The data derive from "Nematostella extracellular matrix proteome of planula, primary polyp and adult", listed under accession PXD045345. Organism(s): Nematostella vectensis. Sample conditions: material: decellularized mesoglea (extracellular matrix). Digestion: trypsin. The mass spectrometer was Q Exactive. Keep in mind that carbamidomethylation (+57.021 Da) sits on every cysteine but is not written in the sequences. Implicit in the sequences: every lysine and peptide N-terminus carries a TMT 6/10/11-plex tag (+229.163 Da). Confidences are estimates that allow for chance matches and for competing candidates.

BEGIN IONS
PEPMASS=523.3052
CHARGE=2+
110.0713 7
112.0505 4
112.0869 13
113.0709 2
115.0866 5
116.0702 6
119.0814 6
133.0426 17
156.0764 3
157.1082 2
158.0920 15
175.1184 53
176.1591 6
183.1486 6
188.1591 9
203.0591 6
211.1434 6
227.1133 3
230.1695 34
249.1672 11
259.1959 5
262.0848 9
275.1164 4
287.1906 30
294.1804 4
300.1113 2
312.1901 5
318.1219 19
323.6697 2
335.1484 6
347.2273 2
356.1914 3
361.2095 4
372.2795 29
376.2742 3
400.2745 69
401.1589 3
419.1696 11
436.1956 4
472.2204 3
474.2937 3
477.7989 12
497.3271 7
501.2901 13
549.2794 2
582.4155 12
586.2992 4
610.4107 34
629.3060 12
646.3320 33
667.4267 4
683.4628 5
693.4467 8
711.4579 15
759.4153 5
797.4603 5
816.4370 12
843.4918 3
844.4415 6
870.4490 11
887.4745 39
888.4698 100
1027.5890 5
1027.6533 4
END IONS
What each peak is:
175.1184  y1
335.1484  y2
436.1956  y3
549.2794  y4
646.3320  y5
323.6697  y5^2+
759.4153  y6
287.1906  b1
400.2745  b2
497.3271  b3
610.4107  b4
711.4579  b5
157.1082  y1-18
158.0920  y1-17
318.1219  y2-17
419.1696  y3-17
629.3060  y5-17
693.4467  b5-18
259.1959  a1
372.2795  a2
582.4155  a4
683.4628  a5
183.1486  int. LP-28
211.1434  int. LP
262.0848  int. TC
294.1804  int. PLT-18
312.1901  int. PLT
472.2204  int. PLTC
112.0869  imm(R-17)
133.0426  imm(C(cam))
230.1695  intact tag
Putative peptide: GLPLTCR, 99%
Modified residues: only the fixed ones
Calculated monoisotopic mass: 1044.5953 Da
Organism: Nematostella vectensis
Measured neutral mass: 1044.596 Da